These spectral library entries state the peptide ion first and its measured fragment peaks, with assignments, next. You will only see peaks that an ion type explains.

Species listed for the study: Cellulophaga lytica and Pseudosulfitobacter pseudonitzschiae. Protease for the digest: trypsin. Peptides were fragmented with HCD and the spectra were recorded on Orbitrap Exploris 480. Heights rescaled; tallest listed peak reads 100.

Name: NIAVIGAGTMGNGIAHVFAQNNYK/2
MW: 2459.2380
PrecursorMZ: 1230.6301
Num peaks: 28
200.139 22 a2
228.134 54 b2
299.171 100 b3
398.240 86 b4
511.324 14 b5
538.263 14 y4
568.347 9 b6
622.355 7 b7-NH3
639.383 10 b7
666.320 12 y5
737.358 20 y6
884.427 35 y7
911.446 8 y17++
975.469 23 y19++
983.496 16 y8
1032.014 20 y20++
1081.556 12 y21++
1117.073 14 y22++
1117.566 23 y22++ iso1
1120.553 20 y9
1191.593 24 y10
1221.628 9 p-H2O++
1361.703 10 y12
1477.754 7 b16
1532.762 18 y14
1576.825 7 b17
1663.812 7 y15
1821.875 13 y17
Estimated confidence: secure

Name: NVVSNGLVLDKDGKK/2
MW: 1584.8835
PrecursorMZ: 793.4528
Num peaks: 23
129.103 13 y1-H2O
147.113 12 y1
186.124 95 a2
214.119 89 b2
313.188 43 b3
332.229 17 y3
400.221 8 b4
575.352 20 y5
637.362 29 y12++
678.384 11 y13-NH3++
686.894 59 y13++
690.379 17 y6
784.449 21 p-H2O++
784.939 39 p-NH3++
803.462 29 y7
902.530 33 y8
1015.612 10 y9
1072.635 34 y10
1186.686 30 y11
1254.666 11 b12
1255.698 12 y12-H2O
1273.713 100 y12
1372.782 46 y13
Estimated confidence: secure

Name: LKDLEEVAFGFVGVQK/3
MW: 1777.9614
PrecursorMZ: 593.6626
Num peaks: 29
102.055 8 imm(E)
120.081 100 imm(F)
129.102 19 y1-H2O
147.113 6 y1
177.102 7 int FG-CO
205.097 8 int FG
229.119 4 int DL
257.161 8 y2-H2O
258.144 10 y2-NH3
275.172 14 y2
285.155 4 int GVQ
352.166 5 int FGF
358.162 5 int DLE
361.188 5 int GFVG
374.240 5 y3
414.232 4 b7++
431.262 45 y4
441.247 7 y8++
530.330 34 y5
599.339 7 b5
677.399 22 y6
728.384 37 b6
734.420 89 y7
827.452 24 b7
880.485 5 b8-H2O
881.489 47 y8
898.490 30 b8
952.524 17 y9
1102.580 5 b10
Estimated confidence: secure